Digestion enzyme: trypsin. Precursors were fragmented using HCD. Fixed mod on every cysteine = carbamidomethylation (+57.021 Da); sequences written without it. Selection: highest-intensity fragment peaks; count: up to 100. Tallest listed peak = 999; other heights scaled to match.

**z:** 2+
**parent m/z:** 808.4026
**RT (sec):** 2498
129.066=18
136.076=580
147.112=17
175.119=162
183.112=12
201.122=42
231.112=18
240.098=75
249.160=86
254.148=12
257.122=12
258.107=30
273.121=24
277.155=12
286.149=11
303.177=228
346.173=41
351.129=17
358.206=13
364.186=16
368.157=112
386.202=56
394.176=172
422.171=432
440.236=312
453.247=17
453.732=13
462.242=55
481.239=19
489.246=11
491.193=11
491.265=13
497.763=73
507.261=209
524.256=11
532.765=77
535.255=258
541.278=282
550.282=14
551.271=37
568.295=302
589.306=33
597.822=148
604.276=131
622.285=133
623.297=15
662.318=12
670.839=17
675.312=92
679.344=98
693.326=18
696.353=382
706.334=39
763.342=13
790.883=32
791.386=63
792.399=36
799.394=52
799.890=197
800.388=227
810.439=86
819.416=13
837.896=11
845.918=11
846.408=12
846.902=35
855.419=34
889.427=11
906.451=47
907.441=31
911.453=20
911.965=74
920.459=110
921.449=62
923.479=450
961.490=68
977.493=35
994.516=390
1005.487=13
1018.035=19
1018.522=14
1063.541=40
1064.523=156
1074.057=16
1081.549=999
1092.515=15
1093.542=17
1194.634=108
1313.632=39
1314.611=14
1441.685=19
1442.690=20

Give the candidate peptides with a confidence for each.
[-17.0265]-QFYISANLQQHQR
Certainty: very strong

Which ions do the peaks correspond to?
y9 at 1081.55, immonium Y at 136.08, y7 at 923.48, b3 at 422.17, y8 at 994.52, y5 at 696.35, y3 at 440.24, y4 at 568.30, y9++ at 541.28, b4 at 535.26, y2 at 303.18, precursor-NH3++ iso1 at 800.39, a4 at 507.26, precursor-NH3++ at 799.89, a3 at 394.18, y1 at 175.12, y9-NH3 at 1064.52, y10++ at 597.82, b5 at 622.29, b5-H2O at 604.28, b8 at 920.46, y10 at 1194.63, b6-H2O at 675.31, int(YI-CO) at 249.16, y9-NH3++ at 532.77, y8++ at 497.76, int(ISAN) at 386.20, y7++ at 462.24, precursor-H2O++ at 799.39, y7-NH3 at 906.45, int(IS) at 201.12, int(YIS-H2O) at 346.17, y9-H2O at 1063.54, b11 at 1313.63, y4-NH3 at 551.27, y8-NH3 at 977.49, y10-NH3++ at 589.31, int(SAN) at 273.12, b12 iso1 at 1442.69, b12 at 1441.69, a2 at 231.11, b6 at 693.33, y11-NH3++ at 670.84, int(YIS) at 364.19, y4-H2O at 550.28, y7-NH3++ at 453.73, int(YI) at 277.16, int(QQ) at 257.12, int(IS-H2O) at 183.11, y2-NH3 at 286.15, y8-NH3++ at 489.25

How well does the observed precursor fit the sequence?
The deviation from the calculated m/z of 808.4024 is +0.2 ppm.